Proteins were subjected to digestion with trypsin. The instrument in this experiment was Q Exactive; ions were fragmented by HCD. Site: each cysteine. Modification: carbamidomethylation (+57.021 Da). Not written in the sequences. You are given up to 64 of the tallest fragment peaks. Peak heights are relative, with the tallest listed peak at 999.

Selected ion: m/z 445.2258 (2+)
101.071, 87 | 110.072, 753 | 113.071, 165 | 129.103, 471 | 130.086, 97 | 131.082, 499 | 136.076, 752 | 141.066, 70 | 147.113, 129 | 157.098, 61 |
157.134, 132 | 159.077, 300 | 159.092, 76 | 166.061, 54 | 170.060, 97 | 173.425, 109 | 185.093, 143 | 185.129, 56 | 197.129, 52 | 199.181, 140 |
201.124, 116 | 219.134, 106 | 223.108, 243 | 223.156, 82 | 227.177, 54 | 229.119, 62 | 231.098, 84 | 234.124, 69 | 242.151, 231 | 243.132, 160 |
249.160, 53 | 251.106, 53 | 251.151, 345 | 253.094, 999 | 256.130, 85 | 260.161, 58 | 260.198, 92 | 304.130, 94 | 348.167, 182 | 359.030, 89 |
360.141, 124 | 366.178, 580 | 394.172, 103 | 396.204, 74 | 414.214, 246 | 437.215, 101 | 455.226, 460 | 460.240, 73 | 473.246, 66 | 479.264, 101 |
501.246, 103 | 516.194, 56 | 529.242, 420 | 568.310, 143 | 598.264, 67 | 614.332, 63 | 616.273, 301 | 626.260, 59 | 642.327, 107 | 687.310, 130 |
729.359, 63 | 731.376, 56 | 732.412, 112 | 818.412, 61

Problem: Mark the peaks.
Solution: y4+ (455.23), y5+ +L (568.31), y6+ +Y (731.38), y7+ +S (818.41), b2+ +AS (159.08), b6+ (687.31), y2-H2O+ (185.13), y4-H2O+ (437.22), b2-H2O+ (141.07), b3-H2O+ (304.13), a2+ (131.08), LHD internal (366.18), YLH internal (414.21), LHDL internal (479.26), SYLH internal (501.25), YLHD internal (529.24), Imm-H (110.07), Imm-Y (136.08)

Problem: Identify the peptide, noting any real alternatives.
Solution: ASYLHDLA
Certainty: 0.99

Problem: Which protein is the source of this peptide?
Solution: F18O14.25 (Q9LN45), residues 229 to 236; the same sequence is also encoded elsewhere (other genes: 11).

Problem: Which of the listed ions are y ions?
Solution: y4, y5, y6 and y7.

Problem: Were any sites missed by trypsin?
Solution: No missed cleavages.